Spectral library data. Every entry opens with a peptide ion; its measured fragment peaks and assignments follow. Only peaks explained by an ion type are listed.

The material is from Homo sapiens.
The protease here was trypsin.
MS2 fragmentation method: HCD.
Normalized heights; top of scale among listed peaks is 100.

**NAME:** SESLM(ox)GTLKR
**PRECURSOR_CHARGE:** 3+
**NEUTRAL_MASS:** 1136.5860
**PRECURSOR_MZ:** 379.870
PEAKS
173.128 (78) = int(SL-CO)
175.119 (23) = y1
189.087 (96) = a2
199.071 (6) = b2-H2O
201.123 (25) = int(SL)
217.082 (40) = b2
287.686 (8) = y5 2+
303.213 (9) = y2
329.205 (35) = y6-CH4SO 2+
352.199 (7) = y6-H2O 2+
361.204 (58) = y6 2+
385.747 (14) = y7-CH4SO 2+
416.297 (13) = y3
417.746 (29) = y7 2+
429.263 (50) = y8-CH4SO 2+
452.259 (7) = y8-H2O 2+
461.262 (83) = y8 2+
516.778 (14) = y9-H2O 2+
517.346 (10) = y4
525.782 (7) = y9 2+
556.358 (5) = y5-H2O
574.367 (100) = y5
657.403 (63) = y6-CH4SO
703.391 (5) = y6-H2O
721.401 (56) = y6
Estimated confidence: 0.99

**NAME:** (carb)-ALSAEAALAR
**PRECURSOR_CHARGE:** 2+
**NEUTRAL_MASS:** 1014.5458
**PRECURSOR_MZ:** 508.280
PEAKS
102.055 (10) = imm. E
115.050 (31) = b1
115.087 (24) = int(AA-CO)
143.082 (22) = int(AA)
157.134 (14) = int(AL-CO)
175.119 (12) = y1
185.128 (15) = int(AL)
200.139 (11) = a2
228.134 (50) = b2
246.156 (11) = y2
297.156 (29) = b3-H2O
315.166 (17) = b3
359.240 (13) = y3
368.193 (17) = b4-H2O
430.277 (20) = y4
501.315 (40) = y5
630.357 (59) = y6
701.395 (55) = y7
788.426 (100) = y8
901.507 (16) = y9
Estimated confidence: 0.99

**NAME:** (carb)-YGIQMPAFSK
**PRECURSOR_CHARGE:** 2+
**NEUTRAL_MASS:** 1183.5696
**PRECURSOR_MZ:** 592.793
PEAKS
101.072 (8) = imm. Q
120.081 (18) = imm. F
129.102 (10) = y1-H2O
136.076 (89) = imm. Y
143.118 (20) = int(GI-CO)
147.113 (16) = y1
171.113 (8) = int(GI)
179.082 (70) = a1
207.077 (39) = b1
234.145 (18) = y2
242.150 (9) = int(IQ)
264.098 (75) = b2
299.172 (9) = int(GIQ)
332.161 (8) = y6-NH3 2+
349.188 (30) = a3
377.182 (10) = b3
381.213 (10) = y3
549.304 (100) = y5
680.343 (67) = y6
790.392 (17) = y7-H2O
791.377 (46) = y7-NH3
808.405 (73) = y7
978.507 (47) = y9
Estimated confidence: 0.99